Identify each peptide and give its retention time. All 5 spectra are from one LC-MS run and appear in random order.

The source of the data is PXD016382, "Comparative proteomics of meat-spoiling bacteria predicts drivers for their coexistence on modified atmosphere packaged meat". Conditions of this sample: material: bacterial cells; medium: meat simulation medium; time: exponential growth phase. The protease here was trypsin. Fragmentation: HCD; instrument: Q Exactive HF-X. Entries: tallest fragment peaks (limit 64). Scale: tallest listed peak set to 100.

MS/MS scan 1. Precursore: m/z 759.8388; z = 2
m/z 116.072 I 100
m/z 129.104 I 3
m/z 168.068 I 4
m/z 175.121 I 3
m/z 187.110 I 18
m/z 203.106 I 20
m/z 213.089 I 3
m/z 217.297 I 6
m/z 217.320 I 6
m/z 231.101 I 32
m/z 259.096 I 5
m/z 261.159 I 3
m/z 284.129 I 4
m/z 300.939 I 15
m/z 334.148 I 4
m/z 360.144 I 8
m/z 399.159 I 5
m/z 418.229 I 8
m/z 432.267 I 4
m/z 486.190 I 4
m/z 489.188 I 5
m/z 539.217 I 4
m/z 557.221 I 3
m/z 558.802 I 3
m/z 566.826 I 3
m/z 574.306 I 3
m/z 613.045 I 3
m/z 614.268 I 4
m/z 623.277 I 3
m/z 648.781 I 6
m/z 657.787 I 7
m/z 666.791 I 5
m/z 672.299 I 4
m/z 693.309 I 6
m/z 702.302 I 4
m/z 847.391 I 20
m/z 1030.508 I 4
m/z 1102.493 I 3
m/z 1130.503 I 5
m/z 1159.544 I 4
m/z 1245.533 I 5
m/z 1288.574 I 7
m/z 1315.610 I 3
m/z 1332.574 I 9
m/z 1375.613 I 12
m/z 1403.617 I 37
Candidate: TEEETTRPADDSAP
Assignment confidence: firm
Peak labels: 116.072: y1 | 187.110: y2 | 203.106: a2 | 213.089: b2-H2O | 231.101: b2 | 259.096: internal-EE | 284.129: internal-PAD | 360.144: b3 | 399.159: internal-PADD | 486.190: y5-H2O | 489.188: b4 | 557.221: y6-H2O | 614.268: b11-H2O^2 | 623.277: b11^2 | 657.787: b12-H2O^2 | 666.791: b12^2 | 672.299: y7 | 693.309: b13-H2O^2 | 702.302: b13^2 | 847.391: b7 | 1030.508: y10 | 1130.503: b10 | 1159.544: y11 | 1245.533: b11 | 1288.574: y12 | 1332.574: b12 | 1375.613: a13 | 1403.617: b13
Recorded at 27.0 min

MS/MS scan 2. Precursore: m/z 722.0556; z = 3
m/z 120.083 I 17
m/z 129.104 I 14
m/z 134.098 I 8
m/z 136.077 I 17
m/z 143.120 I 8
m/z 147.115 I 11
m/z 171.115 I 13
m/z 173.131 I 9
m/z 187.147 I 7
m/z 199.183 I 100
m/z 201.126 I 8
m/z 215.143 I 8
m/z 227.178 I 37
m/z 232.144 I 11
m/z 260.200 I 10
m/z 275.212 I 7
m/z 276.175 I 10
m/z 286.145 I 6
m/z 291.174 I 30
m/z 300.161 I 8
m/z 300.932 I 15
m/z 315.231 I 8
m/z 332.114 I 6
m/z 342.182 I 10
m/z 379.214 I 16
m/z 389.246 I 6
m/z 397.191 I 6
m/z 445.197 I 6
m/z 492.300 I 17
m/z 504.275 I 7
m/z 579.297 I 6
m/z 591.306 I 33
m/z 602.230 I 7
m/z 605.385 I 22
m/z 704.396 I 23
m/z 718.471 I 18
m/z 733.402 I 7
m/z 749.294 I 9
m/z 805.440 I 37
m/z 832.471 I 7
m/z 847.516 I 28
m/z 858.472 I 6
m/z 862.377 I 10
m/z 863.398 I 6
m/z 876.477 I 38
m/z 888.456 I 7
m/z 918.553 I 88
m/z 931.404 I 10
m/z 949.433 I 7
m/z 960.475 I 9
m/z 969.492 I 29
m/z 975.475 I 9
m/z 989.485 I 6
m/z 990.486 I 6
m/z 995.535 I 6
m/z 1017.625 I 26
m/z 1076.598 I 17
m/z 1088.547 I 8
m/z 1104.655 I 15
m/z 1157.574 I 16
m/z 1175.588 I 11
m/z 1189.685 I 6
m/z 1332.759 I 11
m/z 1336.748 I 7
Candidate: LIYN[+0.9840]GHEFISIATISDEIK
Assignment confidence: good
Alternative assignments: LIYN[+0.9840]GHEFISIATLSDEIK - speculative
The sequence fits with Ile and with Leu.
Peak labels, assuming the first: 120.083: F immonium | 129.104: y1-H2O | 136.077: Y immonium | 147.115: y1 | 173.131: internal-IS-CO | 187.147: internal-TI-CO | 199.183: a2 | 201.126: internal-IS | 215.143: internal-TI | 227.178: b2 | 260.200: y2 | 332.114: internal-SDE | 389.246: y3 | 445.197: internal-ISDE | 504.275: y4 | 579.297: b10-H2O^2 | 591.306: y5 | 704.396: y6 | 733.402: y13^2 | 805.440: y7 | 858.472: y8-H2O | 876.477: y8 | 888.456: b16^2 | 960.475: y17-H2O^2 | 969.492: y17^2 | 975.475: b8 | 1076.598: y10 | 1088.547: b9 | 1157.574: b10-H2O | 1175.588: b10 | 1189.685: y11 | 1336.748: y12
Recorded at 60.0 min

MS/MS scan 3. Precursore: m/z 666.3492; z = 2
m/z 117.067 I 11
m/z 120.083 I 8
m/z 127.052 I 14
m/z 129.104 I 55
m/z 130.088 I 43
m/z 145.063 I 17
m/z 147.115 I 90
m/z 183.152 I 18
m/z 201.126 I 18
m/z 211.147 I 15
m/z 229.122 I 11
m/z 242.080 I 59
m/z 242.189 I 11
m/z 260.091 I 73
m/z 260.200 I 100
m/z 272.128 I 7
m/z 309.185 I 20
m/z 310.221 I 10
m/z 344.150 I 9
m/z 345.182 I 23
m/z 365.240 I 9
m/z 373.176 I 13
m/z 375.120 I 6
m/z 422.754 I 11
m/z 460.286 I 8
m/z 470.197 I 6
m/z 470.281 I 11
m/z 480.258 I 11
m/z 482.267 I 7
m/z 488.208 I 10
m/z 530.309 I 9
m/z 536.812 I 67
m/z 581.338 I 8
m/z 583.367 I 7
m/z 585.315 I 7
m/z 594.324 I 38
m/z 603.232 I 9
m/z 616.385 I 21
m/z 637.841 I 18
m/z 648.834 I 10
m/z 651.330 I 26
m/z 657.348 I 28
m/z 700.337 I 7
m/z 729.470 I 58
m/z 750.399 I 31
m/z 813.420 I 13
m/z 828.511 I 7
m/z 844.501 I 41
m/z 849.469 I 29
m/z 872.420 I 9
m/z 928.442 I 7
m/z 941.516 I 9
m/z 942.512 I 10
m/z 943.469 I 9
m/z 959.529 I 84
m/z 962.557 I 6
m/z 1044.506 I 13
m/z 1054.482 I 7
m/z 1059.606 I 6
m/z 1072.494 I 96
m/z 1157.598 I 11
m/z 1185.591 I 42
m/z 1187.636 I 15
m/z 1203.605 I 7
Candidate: GSDLDDIRAELK
Assignment confidence: firm
Peak labels: 117.067: a2 | 127.052: b2-H2O | 129.104: y1-H2O | 130.088: y1-NH3 | 145.063: b2 | 147.115: y1 | 201.126: internal-DL-CO | 229.122: internal-DL | 242.080: b3-H2O | 242.189: y2-H2O | 260.091: b3 | 260.200: y2 | 344.150: internal-DLD | 345.182: a4 | 365.240: y6^2 | 373.176: b4 | 422.754: y7^2 | 460.286: y4 | 470.197: b5-H2O | 470.281: internal-IRAE | 488.208: b5 | 536.812: y9^2 | 585.315: y10-H2O^2 | 594.324: y10^2 | 603.232: b6 | 616.385: y5 | 637.841: y11^2 | 657.348: precursor-H2O^2 | 729.470: y6 | 844.501: y7 | 872.420: b8 | 941.516: y8-H2O | 942.512: y8-H2O M+1 | 943.469: b9 | 959.529: y8 | 1044.506: a10 | 1072.494: b10 | 1157.598: a11 | 1185.591: b11 | 1187.636: y10
Recorded at 47.5 min

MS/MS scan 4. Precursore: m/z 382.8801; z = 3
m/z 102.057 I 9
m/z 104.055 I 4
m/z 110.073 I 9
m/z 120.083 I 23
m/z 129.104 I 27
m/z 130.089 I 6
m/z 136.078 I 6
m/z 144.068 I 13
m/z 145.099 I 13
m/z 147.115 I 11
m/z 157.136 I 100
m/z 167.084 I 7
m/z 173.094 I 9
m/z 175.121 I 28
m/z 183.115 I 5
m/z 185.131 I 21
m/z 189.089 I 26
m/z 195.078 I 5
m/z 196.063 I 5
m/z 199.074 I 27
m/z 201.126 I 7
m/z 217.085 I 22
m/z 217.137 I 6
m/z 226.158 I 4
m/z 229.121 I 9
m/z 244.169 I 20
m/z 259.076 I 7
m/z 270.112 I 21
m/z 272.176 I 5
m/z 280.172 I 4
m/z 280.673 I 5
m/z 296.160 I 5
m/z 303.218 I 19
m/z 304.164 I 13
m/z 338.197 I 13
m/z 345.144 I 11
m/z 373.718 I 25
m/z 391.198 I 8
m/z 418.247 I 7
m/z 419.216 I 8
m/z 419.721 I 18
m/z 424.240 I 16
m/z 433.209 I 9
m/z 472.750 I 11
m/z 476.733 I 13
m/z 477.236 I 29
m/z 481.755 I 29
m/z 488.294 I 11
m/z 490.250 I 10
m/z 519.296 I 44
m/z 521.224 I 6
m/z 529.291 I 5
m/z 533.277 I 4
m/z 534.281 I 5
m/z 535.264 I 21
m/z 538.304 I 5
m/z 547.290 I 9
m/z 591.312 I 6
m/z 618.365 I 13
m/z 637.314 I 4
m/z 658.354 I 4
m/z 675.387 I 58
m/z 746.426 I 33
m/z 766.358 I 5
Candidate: ALDTAGVTDRK
Assignment confidence: firm
Peak labels: 129.104: y1-H2O | 130.089: y1-NH3 | 145.099: internal-TA-CO | 147.115: y1 | 157.136: a2 | 173.094: internal-TA | 183.115: internal-VT-H2O | 185.131: b2 | 189.089: internal-DT-CO | 199.074: internal-DT-H2O | 201.126: internal-VT | 217.085: internal-DT | 229.121: internal-LD | 303.218: y2 | 338.197: y6^2 | 345.144: internal-DTAG | 373.718: y7^2 | 418.247: y3 | 424.240: y8^2 | 472.750: y9-H2O^2 | 481.755: y9^2 | 519.296: y4 | 529.291: y10-H2O^2 | 538.304: y10^2 | 618.365: y5 | 675.387: y6 | 746.426: y7
Recorded at 30.3 min

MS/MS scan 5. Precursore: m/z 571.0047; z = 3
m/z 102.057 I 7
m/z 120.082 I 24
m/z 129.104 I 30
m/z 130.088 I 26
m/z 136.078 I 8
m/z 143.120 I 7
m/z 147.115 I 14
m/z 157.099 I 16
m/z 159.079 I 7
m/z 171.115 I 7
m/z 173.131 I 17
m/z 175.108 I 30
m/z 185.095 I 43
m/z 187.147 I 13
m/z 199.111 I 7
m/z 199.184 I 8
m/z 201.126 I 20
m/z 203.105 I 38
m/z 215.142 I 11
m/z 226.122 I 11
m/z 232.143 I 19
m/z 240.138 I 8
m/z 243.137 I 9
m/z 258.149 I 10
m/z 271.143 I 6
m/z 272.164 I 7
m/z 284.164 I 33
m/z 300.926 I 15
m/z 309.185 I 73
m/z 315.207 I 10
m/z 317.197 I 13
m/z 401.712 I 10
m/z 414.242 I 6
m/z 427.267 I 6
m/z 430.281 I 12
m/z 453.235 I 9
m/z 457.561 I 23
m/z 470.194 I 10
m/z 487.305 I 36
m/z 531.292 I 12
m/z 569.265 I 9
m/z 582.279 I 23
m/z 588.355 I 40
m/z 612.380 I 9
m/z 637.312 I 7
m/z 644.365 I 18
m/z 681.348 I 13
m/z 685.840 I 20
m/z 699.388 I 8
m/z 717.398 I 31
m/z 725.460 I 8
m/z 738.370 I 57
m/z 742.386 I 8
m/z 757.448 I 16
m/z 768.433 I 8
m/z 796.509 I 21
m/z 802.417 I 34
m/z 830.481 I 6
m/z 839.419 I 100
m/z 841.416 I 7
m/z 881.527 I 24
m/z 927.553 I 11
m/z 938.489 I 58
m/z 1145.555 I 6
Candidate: LGPTVKN[+0.9840]GIIETGLAAR
Assignment confidence: good
Peak labels: 102.057: E immonium | 143.120: a2 | 171.115: b2 | 317.197: y3 | 430.281: y4 | 487.305: y5 | 588.355: y6 | 699.388: y7-H2O | 717.398: y7 | 768.433: b8 | 830.481: y8 | 881.527: b9
Recorded at 46.9 min